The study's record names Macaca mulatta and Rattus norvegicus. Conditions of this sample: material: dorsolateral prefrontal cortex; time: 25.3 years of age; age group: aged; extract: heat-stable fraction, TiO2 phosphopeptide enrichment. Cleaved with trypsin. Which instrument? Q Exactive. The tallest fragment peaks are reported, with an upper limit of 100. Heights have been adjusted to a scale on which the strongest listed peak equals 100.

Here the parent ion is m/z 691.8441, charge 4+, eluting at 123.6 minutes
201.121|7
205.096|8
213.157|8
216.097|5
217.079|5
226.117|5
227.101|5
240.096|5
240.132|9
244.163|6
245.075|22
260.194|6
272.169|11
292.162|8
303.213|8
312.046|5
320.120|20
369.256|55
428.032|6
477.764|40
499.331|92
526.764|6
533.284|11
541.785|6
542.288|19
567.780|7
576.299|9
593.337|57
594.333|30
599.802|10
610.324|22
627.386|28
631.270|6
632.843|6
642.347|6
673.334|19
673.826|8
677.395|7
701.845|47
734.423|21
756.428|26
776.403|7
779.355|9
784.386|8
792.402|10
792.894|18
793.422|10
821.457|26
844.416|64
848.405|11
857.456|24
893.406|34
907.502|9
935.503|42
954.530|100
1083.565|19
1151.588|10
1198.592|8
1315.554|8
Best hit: VLRPPGGGSNFS[Phospho]LGFDEPTEQPVRK [near certain, 99%]
PTMs: phosphorylation on S12; Molecular formula: C119H187N34O40P; Calculated monoisotopic mass: 2763.3381 Da; Precursor error: +3.3 ppm; Share of listed intensity explained: 65%; Precursor neutral mass: 2763.347 Da
Interpreted peaks:
205.10  internal-GF
213.16  b2
217.08  internal-DE-CO
226.12  internal-QP
227.10  internal-EP
245.08  internal-DE
303.21  y2
320.12  internal-GFD
369.26  b3
477.76  y8++
499.33  y4
533.28  y9-H2O++
541.79  b11++
542.29  y9++
576.30  b12-H3PO4++
599.80  y10++
627.39  y5
632.84  b13-H3PO4++
673.33  y11++
677.40  b7
701.85  y12++
734.42  b8
756.43  y6
792.40  b16-H3PO4++
792.89  y14-H3PO4++
821.46  b9
907.50  a10
935.50  b10
954.53  y8
1083.57  y9
1151.59  b12-H3PO4
1198.59  y10